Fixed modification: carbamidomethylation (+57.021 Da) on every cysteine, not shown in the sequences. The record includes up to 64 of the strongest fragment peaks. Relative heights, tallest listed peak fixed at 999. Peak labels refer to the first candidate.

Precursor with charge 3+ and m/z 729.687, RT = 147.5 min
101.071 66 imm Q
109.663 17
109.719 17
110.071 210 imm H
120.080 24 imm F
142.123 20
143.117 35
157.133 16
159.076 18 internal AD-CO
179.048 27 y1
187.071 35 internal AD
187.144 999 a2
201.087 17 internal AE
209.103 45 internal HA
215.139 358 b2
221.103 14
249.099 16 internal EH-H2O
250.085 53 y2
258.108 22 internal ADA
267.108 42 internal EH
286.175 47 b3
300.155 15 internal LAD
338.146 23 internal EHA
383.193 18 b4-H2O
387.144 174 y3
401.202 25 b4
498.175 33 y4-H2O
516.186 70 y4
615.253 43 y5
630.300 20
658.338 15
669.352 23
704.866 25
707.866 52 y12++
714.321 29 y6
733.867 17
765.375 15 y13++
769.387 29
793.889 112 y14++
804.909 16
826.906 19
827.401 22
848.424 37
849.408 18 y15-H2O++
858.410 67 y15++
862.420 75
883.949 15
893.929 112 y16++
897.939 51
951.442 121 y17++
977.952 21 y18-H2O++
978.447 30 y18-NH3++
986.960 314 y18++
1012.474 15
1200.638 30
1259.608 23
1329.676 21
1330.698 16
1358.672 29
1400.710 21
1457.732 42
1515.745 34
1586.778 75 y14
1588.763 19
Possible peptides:
#1 TLADAEGDVFRGLQVVEHAC	99%
Mods: only the fixed ones
Molecular formula: C93H147N27O32S
Calculated monoisotopic mass: 2186.0426 Da
Measured neutral mass: 2186.039 Da
Cleavage: one end was not made by the enzyme
Residues the ladder does not order: T1-L2, V9-Q14

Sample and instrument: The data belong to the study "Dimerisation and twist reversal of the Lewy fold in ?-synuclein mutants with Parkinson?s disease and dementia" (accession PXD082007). Organism(s): Homo sapiens. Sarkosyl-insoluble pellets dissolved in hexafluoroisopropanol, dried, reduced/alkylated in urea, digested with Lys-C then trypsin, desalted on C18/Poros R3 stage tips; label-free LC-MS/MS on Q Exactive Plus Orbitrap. Sample details: material: brain; extract: sarkosyl-insoluble fraction; method: label-free LC-MS/MS, Q Exactive Plus. Protein cleavage by trypsin. Fragment ions were generated by HCD.